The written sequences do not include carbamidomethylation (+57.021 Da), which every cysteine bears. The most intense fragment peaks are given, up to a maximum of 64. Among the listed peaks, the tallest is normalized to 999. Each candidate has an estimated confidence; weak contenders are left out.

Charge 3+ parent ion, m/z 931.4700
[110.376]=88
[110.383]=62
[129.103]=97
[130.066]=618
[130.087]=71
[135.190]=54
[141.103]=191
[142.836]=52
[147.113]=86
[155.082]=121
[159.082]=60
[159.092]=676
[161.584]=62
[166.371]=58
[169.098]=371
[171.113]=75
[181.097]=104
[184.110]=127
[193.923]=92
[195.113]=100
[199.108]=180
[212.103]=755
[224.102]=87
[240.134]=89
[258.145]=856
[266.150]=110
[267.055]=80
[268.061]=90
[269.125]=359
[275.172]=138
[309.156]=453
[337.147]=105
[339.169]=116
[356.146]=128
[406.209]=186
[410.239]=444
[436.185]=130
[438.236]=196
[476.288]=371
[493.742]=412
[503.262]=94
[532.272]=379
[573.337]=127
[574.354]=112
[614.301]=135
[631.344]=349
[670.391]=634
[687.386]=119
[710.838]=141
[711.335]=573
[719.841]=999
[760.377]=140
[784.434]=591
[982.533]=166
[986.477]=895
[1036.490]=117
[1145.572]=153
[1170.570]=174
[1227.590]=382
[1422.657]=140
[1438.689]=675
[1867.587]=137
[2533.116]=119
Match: GGPPPPPALPTWSVPNGPSPEEVEQQK 0.99
PTMs: none | Molecular formula: C126H190N32O40 | Backbone bonds with an ion: 15 of 26 | Taxon: Homo sapiens | Order taken from the database: G1-P3, P7-L9, P10-T11, W12-V14, P15-N16, P18-S19, P20-E21, E24-Q25
Annotation:
y1 147.113
y2 275.172
y4 532.272
y5 631.344
y6 760.377
y8 986.477
y8^2+ 493.742
y10 1170.570
y11 1227.590
y11^2+ 614.301
y13 1438.689
y13^2+ 719.841
y21^2+ 1145.572
b3 212.103
b4 309.156
b5 406.209
b6 503.262
b9 784.434
b11 982.533
y1-18 129.103
y1-17 130.087
y2-17 258.145
y13-18^2+ 710.838
y13-17^2+ 711.335
a3 184.110
int(PA-28) 141.103
int(GP) 155.082
int(PA) 169.098
int(PT-28) 171.113
int(PT-18) 181.097
int(PP) 195.113
int(PT) 199.108
int(PPA) 266.150
int(PNG) 269.125
int(GPSP) 339.169
int(PEE) 356.146
int(PPPAL) 476.288
int(PPPPAL) 573.337
imm W 159.092

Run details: The sample was taken from Homo sapiens. For these spectra the fragmentation method was HCD.